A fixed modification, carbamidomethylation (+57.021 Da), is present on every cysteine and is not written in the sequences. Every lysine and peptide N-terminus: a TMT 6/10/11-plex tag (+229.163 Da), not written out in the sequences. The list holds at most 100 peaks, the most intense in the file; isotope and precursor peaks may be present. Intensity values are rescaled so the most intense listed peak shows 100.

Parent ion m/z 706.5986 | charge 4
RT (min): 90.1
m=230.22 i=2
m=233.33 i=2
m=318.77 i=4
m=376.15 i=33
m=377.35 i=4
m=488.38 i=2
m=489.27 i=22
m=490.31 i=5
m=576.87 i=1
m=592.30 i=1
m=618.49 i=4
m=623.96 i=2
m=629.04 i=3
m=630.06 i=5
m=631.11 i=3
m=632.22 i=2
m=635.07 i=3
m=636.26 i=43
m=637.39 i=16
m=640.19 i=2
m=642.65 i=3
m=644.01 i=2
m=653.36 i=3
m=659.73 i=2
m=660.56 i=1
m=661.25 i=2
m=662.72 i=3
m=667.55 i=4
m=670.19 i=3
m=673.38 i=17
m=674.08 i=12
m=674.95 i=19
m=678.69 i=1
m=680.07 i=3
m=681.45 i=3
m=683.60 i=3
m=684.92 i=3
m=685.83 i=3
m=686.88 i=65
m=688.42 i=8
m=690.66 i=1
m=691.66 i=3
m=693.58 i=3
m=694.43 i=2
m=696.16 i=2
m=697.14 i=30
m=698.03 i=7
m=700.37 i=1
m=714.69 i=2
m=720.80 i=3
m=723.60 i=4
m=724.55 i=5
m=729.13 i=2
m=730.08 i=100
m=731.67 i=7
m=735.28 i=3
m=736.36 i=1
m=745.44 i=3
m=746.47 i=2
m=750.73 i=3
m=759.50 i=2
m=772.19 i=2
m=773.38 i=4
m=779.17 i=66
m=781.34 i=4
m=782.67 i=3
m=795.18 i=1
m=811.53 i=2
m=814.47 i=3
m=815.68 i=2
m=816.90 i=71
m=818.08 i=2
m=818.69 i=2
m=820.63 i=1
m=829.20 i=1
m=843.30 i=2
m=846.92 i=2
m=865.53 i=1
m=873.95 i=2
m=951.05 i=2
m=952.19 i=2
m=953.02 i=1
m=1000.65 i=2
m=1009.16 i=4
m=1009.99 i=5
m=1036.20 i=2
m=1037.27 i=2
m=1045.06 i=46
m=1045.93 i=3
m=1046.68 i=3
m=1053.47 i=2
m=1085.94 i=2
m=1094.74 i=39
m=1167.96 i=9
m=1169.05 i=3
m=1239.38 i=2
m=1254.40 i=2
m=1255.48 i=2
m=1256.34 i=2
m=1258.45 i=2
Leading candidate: APESDTGDEDQDQERDAVFLK (probable, 90%)
PTMs: only the fixed ones
Chemical formula: C113[13C]8H189N29[15N]2O46
Matched intensity: 27%
Precursor neutral mass: 2822.365 Da
Residues the ladder does not order: A1-D5, T6-D12, Q13-A17
Identified fragments: y1 +K = 376.15, y2 +L = 489.27, y3 +F = 636.26, y4 +V = 735.28, b5 = 729.13, b12^2 = 745.44, b17^2 = 1045.06, b18^2 +V = 1094.74, b19^2 +F = 1167.96, y2 iso1 = 490.31, y3 iso1 = 637.39, y4 iso1 = 736.36

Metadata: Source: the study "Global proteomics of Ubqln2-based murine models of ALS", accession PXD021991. The study's record names Homo sapiens and Mus musculus. Protease: trypsin. Precursors were fragmented using CID. Fragment m/z values are accurate only to about 0.5.